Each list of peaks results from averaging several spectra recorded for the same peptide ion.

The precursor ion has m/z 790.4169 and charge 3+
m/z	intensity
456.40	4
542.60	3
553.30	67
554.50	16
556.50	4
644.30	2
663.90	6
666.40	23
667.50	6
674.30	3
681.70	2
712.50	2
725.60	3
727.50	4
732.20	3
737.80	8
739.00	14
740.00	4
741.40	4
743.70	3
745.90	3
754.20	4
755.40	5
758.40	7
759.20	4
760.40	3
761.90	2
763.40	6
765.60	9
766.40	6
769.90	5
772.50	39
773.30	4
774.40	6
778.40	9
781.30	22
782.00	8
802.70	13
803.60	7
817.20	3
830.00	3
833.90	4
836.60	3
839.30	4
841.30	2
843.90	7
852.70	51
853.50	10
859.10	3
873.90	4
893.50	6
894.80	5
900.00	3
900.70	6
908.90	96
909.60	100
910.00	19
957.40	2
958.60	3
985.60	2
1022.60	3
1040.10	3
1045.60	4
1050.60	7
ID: APITATHVHGASGFEGAVLPPPSR (probable, 90%)
PTMs: none
Molecular formula: C106H165N31O31
Matched intensity: 46%
Species: Schizosaccharomyces pombe
Order not fixed by the main ion series: A1-F14, P21-R24
Peaks accounted for:
456.40	4	y4+
542.60	3	?
553.30	67	y5+
554.50	16	?
556.50	4	?
644.30	2	?
663.90	6	?
666.40	23	y6+
667.50	6	y6+ 13C
674.30	3	?
681.70	2	?
712.50	2	?
725.60	3	?
727.50	4	?
732.20	3	?
737.80	8	?
739.00	14	b15++
740.00	4	?
741.40	4	?
743.70	3	?
745.90	3	?
754.20	4	?
755.40	5	?
758.40	7	?
759.20	4	?
760.40	3	?
761.90	2	?
763.40	6	?
765.60	9	y7+
766.40	6	y7+ 13C
769.90	5	?
772.50	39	?
773.30	4	?
774.40	6	?
778.40	9	?
781.30	22	y16-H2O++ or y16-NH3++
782.00	8	?
802.70	13	b17++
803.60	7	?
817.20	3	?
830.00	3	?
833.90	4	?
836.60	3	y8+
839.30	4	?
841.30	2	?
843.90	7	?
852.70	51	b18++
853.50	10	?
859.10	3	?
873.90	4	?
893.50	6	y9+
894.80	5	?
900.00	3	?
900.70	6	?
908.90	96	b19++
909.60	100	?
910.00	19	?
957.40	2	?
958.60	3	?
985.60	2	?
1022.60	3	y10+
1040.10	3	?
1045.60	4	?
1050.60	7	?

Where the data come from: Sample species: Schizosaccharomyces pombe. Ion dissociation was performed by CID. Low-resolution MS/MS; allow 0.5 m/z on fragment masses.